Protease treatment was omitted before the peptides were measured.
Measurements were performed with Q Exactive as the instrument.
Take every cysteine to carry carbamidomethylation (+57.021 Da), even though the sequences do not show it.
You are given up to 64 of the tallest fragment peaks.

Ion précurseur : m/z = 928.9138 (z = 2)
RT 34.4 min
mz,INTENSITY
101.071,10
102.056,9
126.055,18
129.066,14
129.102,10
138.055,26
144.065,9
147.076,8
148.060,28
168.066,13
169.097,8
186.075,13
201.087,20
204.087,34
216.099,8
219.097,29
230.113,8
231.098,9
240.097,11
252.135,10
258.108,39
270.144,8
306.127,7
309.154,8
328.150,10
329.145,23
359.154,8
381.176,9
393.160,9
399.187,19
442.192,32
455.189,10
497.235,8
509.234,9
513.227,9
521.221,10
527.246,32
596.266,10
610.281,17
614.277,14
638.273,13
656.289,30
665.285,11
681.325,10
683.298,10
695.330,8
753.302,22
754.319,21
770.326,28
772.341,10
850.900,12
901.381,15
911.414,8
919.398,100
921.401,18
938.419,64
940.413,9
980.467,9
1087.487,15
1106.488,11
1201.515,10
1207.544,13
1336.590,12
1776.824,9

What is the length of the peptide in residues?
Residues: 19.

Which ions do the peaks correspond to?
a2 (101.071), imm(E) (102.056), b2 (129.066), y1 (148.060), internal AP (169.097), y2-H2O (201.087), internal QS (216.099), y2 (219.097), a3 (230.113), internal TE (231.098), b3-H2O (240.097), internal APT-H2O (252.135), b3 (258.108), internal APT (270.144), y3 (306.127), internal PTE (328.150), b4 (329.145), internal TEQ (359.154), y4 (393.160), internal EAPT (399.187), internal PTEN (442.192), b6-H2O (509.234), y5 (521.221), b6 (527.246), internal PTENPA (610.281), internal PATEQS (614.277), b7-H2O (638.273), b7 (656.289), b8-NH3 (753.302), b8 (770.326), y9-H2O (901.381), y9 (919.398), b10-NH3 (921.401), b10 (938.419), y11 (1087.487), y12 (1201.515), b13 (1207.544), b14 (1336.590)

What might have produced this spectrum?
#1 AGEAPTENPAPATEQSSAE (prob. 99%)

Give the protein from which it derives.
Y-box-binding protein 3 (Ybx3, Q9JKB3), residues 343 to 361.

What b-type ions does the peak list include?
b2, b3, b4, b6, b7, b8, b10, b13 and b14.

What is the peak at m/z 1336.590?
Ion b14 is the peak at m/z 1336.590: the first 14 residues (AGEAPTENPAPATE), charge 1+.